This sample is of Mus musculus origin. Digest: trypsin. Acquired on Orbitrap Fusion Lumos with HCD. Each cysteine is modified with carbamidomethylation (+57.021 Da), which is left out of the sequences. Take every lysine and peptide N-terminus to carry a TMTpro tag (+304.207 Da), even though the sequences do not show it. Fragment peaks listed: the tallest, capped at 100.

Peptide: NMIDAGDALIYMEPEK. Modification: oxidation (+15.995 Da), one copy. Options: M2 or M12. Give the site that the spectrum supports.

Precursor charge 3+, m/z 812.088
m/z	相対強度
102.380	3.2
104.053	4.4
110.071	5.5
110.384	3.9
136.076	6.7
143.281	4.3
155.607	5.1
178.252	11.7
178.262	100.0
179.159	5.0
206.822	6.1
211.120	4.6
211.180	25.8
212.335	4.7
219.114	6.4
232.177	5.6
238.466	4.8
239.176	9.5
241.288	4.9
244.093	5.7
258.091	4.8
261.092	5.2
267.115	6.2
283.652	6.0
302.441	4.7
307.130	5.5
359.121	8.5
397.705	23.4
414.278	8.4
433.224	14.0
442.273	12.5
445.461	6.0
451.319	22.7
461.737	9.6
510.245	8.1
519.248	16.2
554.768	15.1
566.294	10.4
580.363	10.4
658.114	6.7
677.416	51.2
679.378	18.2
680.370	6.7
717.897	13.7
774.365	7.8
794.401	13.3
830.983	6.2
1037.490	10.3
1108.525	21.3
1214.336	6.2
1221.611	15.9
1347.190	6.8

The signal assigned to b3 at 679.378, b8 at 1108.525 and b9 at 1221.611 is compatible with M2 and not with M12. Site = M2; peptide = NM[Oxidation]IDAGDALIYMEPEK.

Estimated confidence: 99%
Ions assigned:
104.053 → immonium M
136.076 → immonium Y
244.093 → int. DAG
359.121 → int. DAGD
451.319 → y1
566.294 → b2
580.363 → y2
677.416 → y3
679.378 → b3
794.401 → b4
1037.490 → b7
1108.525 → b8
1221.611 → b9